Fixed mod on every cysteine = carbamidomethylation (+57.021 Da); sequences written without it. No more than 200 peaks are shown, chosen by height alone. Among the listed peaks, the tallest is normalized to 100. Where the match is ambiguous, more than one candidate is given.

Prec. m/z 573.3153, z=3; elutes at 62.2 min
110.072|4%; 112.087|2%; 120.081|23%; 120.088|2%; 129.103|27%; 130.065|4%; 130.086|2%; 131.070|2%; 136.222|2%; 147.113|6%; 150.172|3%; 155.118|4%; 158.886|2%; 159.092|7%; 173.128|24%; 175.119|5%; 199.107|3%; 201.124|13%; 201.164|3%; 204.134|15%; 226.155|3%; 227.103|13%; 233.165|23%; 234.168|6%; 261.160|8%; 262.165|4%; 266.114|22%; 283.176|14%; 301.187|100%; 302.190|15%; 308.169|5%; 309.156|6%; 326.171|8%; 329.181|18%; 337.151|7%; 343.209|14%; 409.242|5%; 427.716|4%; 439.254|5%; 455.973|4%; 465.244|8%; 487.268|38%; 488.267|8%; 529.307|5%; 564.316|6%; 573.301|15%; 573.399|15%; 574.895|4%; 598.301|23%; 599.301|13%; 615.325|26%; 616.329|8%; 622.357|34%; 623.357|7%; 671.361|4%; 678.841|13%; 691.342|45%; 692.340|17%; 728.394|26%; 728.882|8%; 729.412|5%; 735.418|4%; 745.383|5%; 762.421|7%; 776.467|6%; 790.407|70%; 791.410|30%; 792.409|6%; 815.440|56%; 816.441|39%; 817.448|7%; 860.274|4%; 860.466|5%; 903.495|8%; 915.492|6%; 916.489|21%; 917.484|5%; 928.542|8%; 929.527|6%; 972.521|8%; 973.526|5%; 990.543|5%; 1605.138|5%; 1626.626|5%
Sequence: [-17.0265]-QGPAKPEVLSIQWPGK [confident, 99%]
Modifications: cyclisation to pyroglutamate on the N-terminus
Precursor error: +2.4 ppm
Bond coverage: 11 of 15
Protein match: N-terminal EF-hand calcium-binding protein 1 (NECAB1, Q8N987)
Location: 166-181
Protein's organism: Homo sapiens
Observed mass: 1716.924 Da
Order not shown by the fragments: Q1-P3, P6-E7, S10-I11
Assignments: y1 = 147.113 | y2 = 204.134 | y3 = 301.187 | y4 = 487.268 | y5 = 615.325 | y5^2 = 308.169 | y7 = 815.440 | b3 = 266.114 | b4 = 337.151 | b5 = 465.244 | b7 = 691.342 | b8 = 790.407 | b9 = 903.495 | y1-18 = 129.103 | y1-17 = 130.086 | y3-18 = 283.176 | y5-17 = 598.301 | b10-18 = 972.521 | a4 = 309.156 | a8 = 762.421 | int. LS-28 = 173.128 | int. PE-28 = 199.107 | int. LS = 201.124 | int. KP = 226.155 | int. PE = 227.103 | int. PEV = 326.171 | int. SIQ = 329.181 | int. PEVL = 439.254 | int. PAKPEV = 622.357 | Imm-W = 159.092 | y3 M+1 = 302.190 | y4 M+1 = 488.267 | y5-17 M+1 = 599.301 | y5 M+1 = 616.329 | int. PAKPEV M+1 = 623.357 | b7 M+1 = 692.340 | b8 M+1 = 791.410 | b8 M+2 = 792.409 | y7 M+1 = 816.441 | y7 M+2 = 817.448 | b10-18 M+1 = 973.526

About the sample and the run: The material is from Homo sapiens. The protease used was trypsin. Fragmentation was carried out by HCD.